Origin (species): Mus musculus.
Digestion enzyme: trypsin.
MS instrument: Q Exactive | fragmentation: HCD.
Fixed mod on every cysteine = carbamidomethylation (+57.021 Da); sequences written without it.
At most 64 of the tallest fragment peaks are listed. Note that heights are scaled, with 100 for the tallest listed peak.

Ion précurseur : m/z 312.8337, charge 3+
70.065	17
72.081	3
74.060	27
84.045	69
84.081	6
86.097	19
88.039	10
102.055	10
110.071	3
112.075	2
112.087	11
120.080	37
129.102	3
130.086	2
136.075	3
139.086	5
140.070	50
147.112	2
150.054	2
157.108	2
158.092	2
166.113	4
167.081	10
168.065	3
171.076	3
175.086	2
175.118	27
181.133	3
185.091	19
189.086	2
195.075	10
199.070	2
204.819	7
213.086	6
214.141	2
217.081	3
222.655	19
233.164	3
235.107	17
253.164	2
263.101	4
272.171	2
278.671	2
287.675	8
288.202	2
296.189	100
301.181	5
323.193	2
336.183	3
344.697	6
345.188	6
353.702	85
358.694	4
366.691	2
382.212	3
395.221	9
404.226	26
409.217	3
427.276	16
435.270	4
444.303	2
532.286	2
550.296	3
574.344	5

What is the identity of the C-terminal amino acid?
Arginine, written R.

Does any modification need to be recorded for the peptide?
No, none to report.

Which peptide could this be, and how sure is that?
ETDFLRR
Conf.: 0.99

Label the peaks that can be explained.
296.19 = y4^2, 353.70 = y5^2, 84.05 = E-18 immonium, 120.08 = F immonium, 175.12 = y1, 74.06 = T immonium, 404.23 = y6^2, 86.10 = L/I immonium, 222.66 = y3^2, 235.11 = internal-DF-28, 427.28 = y3-17, 112.09 = R-17 immonium, 88.04 = D immonium, 102.06 = a1, 395.22 = y6-18^2, 287.68 = y4-17^2, 344.70 = y5-18^2, 345.19 = y5-17^2, 213.09 = b2-18, 574.34 = y4-17, 166.11 = y2^2, 263.10 = internal-DF, 217.08 = internal-TD, 214.14 = y3-17^2, 199.07 = internal-TD-18, 444.30 = y3, 158.09 = y1-17, 189.09 = internal-TD-28, 532.29 = internal-DFLR, 157.11 = y1-18

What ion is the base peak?
m/z 296.189 is identified as y4^2, representing the last 4 residues (FLRR), charge 2+.

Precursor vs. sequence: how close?
The error is -3.4 ppm relative to the theoretical m/z of 312.8348.

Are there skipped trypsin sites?
The sequence shows 1: after R6.

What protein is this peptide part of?
Keratin, type II cuticular Hb1 (Krt81, Q9ERE2), residues 235 to 241; it is shared, with other genes numbering 2.